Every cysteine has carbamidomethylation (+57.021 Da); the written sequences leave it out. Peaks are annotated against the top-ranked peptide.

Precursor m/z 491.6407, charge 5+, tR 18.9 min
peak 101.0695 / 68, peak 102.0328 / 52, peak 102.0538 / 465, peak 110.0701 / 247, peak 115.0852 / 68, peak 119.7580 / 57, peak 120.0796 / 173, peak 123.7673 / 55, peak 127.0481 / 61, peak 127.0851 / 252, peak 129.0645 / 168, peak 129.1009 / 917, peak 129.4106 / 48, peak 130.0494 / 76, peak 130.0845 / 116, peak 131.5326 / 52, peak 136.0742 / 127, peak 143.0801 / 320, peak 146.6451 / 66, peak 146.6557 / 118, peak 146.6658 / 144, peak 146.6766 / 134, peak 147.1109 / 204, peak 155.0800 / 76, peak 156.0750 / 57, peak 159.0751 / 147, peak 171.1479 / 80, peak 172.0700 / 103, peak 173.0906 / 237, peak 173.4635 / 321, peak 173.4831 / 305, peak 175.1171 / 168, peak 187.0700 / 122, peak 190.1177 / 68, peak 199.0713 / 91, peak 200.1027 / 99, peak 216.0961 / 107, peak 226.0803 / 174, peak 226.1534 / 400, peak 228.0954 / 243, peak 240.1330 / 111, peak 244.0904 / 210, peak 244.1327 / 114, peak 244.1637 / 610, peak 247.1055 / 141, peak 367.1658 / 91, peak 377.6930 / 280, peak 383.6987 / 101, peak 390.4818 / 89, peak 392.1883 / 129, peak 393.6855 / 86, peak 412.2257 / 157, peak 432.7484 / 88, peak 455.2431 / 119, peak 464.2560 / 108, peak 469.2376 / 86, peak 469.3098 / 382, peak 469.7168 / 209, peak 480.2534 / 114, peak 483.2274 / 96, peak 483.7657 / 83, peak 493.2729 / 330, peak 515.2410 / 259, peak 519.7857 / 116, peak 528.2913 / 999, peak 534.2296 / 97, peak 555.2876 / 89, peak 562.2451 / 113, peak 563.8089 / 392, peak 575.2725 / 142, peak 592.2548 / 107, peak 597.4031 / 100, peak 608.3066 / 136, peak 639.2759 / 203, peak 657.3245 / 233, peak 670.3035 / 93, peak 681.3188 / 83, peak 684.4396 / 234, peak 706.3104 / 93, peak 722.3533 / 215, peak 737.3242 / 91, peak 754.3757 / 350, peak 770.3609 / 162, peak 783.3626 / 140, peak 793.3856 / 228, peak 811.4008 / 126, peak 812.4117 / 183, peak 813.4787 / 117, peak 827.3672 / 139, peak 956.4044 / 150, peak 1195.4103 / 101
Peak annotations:
- a2, 101.0695
- immonium E, 102.0538
- b2, 129.0645
- y1-H2O, 129.1009
- y1-NH3, 130.0845
- y1, 147.1109
- internal-AAG, 200.1027
- internal-GTG, 216.0961
- y2-H2O, 226.1534
- y2, 244.1637
- y4, 469.3098
- y9-H2O++, 483.7657
- b5, 515.2410
- y10++, 528.2913
- b11-H2O++, 534.2296
- y11++, 563.8089
- y5, 597.4031
- y6, 684.4396
- b8, 770.3609
- y7, 813.4787
Candidate: AGEKEPGTGEENEAAGNESKPKPK
Estimated confidence: strong, 90%
Modified residues: none; Molecular formula: C101H164N30O41; Theoretical neutral mass: 2453.1670 Da; Explained intensity: 37%; Bonds covered: 11 of 23; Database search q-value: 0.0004; Protein: CAAX prenyl protease (ROHU_018144, A0A498NCP1); Protein positions: 261-284; Organism: Labeo rohita; Observed mass: 2453.167 Da; Stretches of unproven order: A1-G2, E3-E5, P6-T8, G9-E13, A15-N17, P21-K22

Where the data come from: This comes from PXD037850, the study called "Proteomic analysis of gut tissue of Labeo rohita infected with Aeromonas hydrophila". Species: Labeo rohita. The digestion used trypsin. Instrument used: Orbitrap Fusion. Fragmentation used: HCD.